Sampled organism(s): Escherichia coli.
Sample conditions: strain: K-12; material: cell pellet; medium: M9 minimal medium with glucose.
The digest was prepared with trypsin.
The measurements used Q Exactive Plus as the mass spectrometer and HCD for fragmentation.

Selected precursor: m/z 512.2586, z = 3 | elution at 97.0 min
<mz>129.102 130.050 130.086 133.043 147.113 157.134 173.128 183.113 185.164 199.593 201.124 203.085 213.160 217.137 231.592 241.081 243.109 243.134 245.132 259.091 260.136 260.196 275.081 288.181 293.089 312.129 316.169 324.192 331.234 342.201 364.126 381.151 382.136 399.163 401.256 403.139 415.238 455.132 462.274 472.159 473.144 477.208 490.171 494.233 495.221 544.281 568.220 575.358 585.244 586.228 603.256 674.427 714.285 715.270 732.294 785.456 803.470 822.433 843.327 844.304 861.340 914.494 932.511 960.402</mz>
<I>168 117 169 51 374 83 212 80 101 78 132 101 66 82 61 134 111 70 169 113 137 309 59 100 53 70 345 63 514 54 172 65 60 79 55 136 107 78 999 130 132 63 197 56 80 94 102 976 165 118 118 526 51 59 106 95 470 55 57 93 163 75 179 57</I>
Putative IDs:
#1 AGNC[+57.0215]SLEEVIMAIK (confidence 99%)
Mods: carbamidomethylation on C4
Molecular formula: C64H111N17O22S2
Precursor mass error: +0.6 ppm
Bond coverage: 11 of 13
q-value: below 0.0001
From protein: 2-isopropylmalate synthase (leuA, Q8X9Z8)
Position in protein: 236-249
Neutral mass: 1533.754 Da
Residues whose order the peaks leave open: A1-N3
Fragment ions: 129.102 y1-H2O, 130.086 y1-NH3, 133.043 C(cam) immonium, 147.113 y1, 173.128 int. SL-CO, 183.113 int. SL-H2O, 185.164 int. VI-CO, 201.124 int. SL, 203.085 int. MA, 213.160 int. VI, 217.137 int. IM-CO, 241.081 int. EE-H2O, 243.109 b3, 243.134 int. LE, 245.132 int. IM, 259.091 int. EE, 260.196 y2, 275.081 int. NC[+57.0215], 288.181 y5^2, 316.169 int. IMA, 324.192 int. EVI-H2O, 331.234 y3, 342.201 int. EVI, 403.139 b4, 415.238 int. VIMA, 462.274 y4, 472.159 b5-H2O, 473.144 b5-NH3, 490.171 b5, 575.358 y5, 585.244 b6-H2O, 586.228 b6-NH3, 603.256 b6, 674.427 y6, 714.285 b7-H2O, 715.270 b7-NH3, 732.294 b7, 785.456 y7-H2O, 803.470 y7, 843.327 b8-H2O, 861.340 b8, 914.494 y8-H2O, 932.511 y8, 960.402 b9